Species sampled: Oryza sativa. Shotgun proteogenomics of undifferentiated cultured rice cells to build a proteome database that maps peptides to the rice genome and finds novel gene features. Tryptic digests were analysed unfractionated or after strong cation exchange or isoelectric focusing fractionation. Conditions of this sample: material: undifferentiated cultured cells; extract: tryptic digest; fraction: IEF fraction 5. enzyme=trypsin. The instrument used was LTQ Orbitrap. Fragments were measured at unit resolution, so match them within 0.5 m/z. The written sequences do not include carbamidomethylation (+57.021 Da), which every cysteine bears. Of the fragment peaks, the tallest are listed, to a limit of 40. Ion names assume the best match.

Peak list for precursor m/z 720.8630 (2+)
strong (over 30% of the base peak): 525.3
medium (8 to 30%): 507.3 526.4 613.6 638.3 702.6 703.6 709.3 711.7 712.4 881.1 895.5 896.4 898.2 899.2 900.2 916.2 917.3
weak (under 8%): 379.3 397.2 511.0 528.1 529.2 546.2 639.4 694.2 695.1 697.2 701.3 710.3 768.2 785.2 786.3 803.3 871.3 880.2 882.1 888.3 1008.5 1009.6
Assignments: 525.3 [y5]; 638.3 [y6 +I]; 709.3 [y7 +A]; 895.5 [y8 +W]; 1008.5 [y9 +L]; 613.6 [y11^2 +GC]; 546.2 [b5]; 803.3 [b7 +WA]; 916.2 [b8 +I]; 507.3 [y5-18]; 528.1 [b5-18]; 529.2 [b5-17]; 785.2 [b7-18]; 786.3 [b7-17]; 711.7 [precursor-18^2]; 526.4 [y5 13C]; 639.4 [y6 13C]; 710.3 [y7 13C]; 896.4 [y8 13C]; 917.3 [b8 13C]; 1009.6 [y9 13C]
Top hit: TNGCLWAIPGSHK, 99%
Calculated monoisotopic mass: 1439.6980 Da | Mass error: +9.3 ppm | Bonds covered: 6 of 12 | Neutral mass: 1439.711 Da | Order not shown by the fragments: T1-N2, G3-C4, P9-K13